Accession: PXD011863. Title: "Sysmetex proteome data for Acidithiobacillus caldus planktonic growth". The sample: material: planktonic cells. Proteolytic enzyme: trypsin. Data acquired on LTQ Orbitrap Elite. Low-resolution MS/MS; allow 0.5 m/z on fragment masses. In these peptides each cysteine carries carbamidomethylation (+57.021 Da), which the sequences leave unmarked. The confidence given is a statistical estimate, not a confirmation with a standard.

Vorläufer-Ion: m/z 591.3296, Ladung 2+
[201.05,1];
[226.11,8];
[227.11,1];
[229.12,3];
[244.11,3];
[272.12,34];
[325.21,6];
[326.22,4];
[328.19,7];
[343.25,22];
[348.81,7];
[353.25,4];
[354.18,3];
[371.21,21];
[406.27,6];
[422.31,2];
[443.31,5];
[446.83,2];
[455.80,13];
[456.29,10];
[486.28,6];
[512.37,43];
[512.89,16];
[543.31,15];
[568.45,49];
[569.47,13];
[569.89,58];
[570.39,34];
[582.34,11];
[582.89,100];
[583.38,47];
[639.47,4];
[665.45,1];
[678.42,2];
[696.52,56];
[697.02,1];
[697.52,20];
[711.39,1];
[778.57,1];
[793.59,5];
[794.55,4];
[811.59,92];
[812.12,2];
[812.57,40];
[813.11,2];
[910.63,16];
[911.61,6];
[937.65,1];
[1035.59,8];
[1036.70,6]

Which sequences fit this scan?
1. [Carbamyl]-DLVDGAPKPVK (prob. 0.85)

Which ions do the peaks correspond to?
m/z 244.11: a2
m/z 272.12: b2
m/z 325.21: y3-18
m/z 343.25: y3 or a3
m/z 348.81: y7^2+
m/z 353.25: b3-18
m/z 371.21: b3
m/z 406.27: y8^2+
m/z 455.80: y9^2+
m/z 486.28: b4
m/z 512.37: y10^2+
m/z 543.31: b5
m/z 568.45: y5
m/z 569.47: y5 isotope
m/z 582.34: precursor-18^2+
m/z 639.47: y6
m/z 696.52: y7
m/z 711.39: b7
m/z 793.59: y8-18
m/z 811.59: y8
m/z 910.63: y9
m/z 911.61: y9 isotope
m/z 1035.59: b10
m/z 1036.70: b10 isotope

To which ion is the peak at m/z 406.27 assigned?
The signal at m/z 406.27 is annotated y8^2+: the last 8 residues (DGAPKPVK), charge 2+.

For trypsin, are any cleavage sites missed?
None were missed.

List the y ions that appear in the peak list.
y5, y6, y7, y8, y9 and y10.